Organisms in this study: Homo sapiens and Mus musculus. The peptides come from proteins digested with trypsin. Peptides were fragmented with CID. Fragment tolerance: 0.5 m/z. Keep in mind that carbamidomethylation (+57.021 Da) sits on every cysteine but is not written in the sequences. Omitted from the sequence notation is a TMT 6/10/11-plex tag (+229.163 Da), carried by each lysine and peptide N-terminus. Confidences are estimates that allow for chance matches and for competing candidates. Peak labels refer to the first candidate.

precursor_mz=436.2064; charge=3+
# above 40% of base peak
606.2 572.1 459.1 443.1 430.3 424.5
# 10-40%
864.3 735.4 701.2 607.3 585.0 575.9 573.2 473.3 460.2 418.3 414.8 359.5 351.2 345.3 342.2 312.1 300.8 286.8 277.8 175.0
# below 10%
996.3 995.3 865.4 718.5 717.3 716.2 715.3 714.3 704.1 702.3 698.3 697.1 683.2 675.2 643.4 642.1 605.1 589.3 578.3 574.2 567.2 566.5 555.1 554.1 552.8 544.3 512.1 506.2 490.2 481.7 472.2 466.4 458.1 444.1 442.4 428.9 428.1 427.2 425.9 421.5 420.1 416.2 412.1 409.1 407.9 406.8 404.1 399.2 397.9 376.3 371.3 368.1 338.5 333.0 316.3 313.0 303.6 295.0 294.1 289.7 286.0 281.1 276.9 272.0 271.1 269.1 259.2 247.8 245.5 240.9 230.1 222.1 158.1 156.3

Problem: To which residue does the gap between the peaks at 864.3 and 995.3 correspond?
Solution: The distance between the peaks is 131.0, which fits the residue mass of methionine (M), 131.0.

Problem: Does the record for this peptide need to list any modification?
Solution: No modifications to list.

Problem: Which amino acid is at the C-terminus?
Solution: Arginine, i.e. R.

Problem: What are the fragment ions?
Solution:
- 175.0: y1
- 222.1: y3²⁺
- 286.8: y4²⁺
- 294.1: y2-H2O
- 312.1: y2
- 342.2: y5-H2O²⁺
- 351.2: y5²⁺
- 424.5: y6²⁺
- 430.3: precursor-H2O³⁺
- 443.1: y3
- 444.1: y3 isotope
- 459.1: b2
- 460.2: b2 isotope
- 481.7: y7²⁺
- 554.1: y4-H2O
- 566.5: b7²⁺
- 572.1: y4
- 573.2: y4 isotope
- 606.2: b3
- 607.3: b3 isotope
- 701.2: y5
- 702.3: y5 isotope
- 864.3: b5
- 865.4: b5 isotope
- 995.3: b6
- 996.3: b6 isotope

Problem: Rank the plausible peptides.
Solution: {"DNFEEMHR": 0.99}

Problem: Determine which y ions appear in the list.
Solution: y1, y2, y3, y4, y5, y6 and y7.

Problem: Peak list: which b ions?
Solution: b2, b3, b5, b6 and b7.

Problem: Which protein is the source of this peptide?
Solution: Tubulin gamma-2 chain (Tubg2, Q8VCK3, Mus musculus), residues 416 to 423.